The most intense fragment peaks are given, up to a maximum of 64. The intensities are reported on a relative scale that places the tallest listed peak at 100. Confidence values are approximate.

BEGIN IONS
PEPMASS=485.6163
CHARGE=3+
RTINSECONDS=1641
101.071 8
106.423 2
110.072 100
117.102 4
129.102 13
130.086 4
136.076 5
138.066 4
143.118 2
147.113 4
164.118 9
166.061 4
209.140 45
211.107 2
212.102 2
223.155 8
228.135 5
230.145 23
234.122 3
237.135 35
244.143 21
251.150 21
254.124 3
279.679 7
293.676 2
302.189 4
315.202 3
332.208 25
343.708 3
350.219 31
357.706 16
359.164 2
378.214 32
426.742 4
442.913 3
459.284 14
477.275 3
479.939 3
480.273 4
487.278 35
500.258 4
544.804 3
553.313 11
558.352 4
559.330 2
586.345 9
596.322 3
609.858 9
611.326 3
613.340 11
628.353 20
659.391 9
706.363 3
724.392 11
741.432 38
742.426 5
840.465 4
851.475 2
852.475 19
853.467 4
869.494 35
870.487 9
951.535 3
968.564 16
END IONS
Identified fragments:
ion	m/z
Q immonium	101.071
H immonium	110.072
y1-H2O+	129.102
y1-NH3+	130.086
y1+	147.113
a2+	209.140
int. PN	212.102
int. LH-CO	223.155
int. VQ	228.135
b2+	237.135
b4++	244.143
int. LH	251.150
b5++	293.676
b3-H2O+	332.208
b3+	350.219
b6++	357.706
y7-NH3++	426.742
a4+	459.284
p-NH3+++	479.939
p-NH3+++ isotope	480.273
b4+	487.278
y9-NH3++	544.804
y9++	553.313
a5+	558.352
b5+	586.345
y10++	609.858
y5-NH3+	611.326
y5+	628.353
y11++	659.391
y6+	741.432
y7-NH3+	852.475
y7+	869.494
y8-NH3+	951.535
y8+	968.564
Best match: HVLHVQLNRPNK
Chance of being right: 99%
Lower-ranked matches: none
Calculated mass: 1453.8266 Da; Mass error: +0.3 ppm; From protein: Delta(3,5)-Delta(2,4)-dienoyl-CoA isomerase, mitochondrial (ECH1, Q13011); Position in protein: 66-77; Neutral mass: 1453.827 Da

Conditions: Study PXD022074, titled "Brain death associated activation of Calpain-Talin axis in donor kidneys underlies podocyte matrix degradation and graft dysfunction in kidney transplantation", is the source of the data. Organism(s): Homo sapiens. Conditions of this sample: run type: fraction series; material: kidney cortex biopsy, pooled; fraction: gel slice 17. Digestion protease: trypsin. These spectra were measured on Q Exactive HF.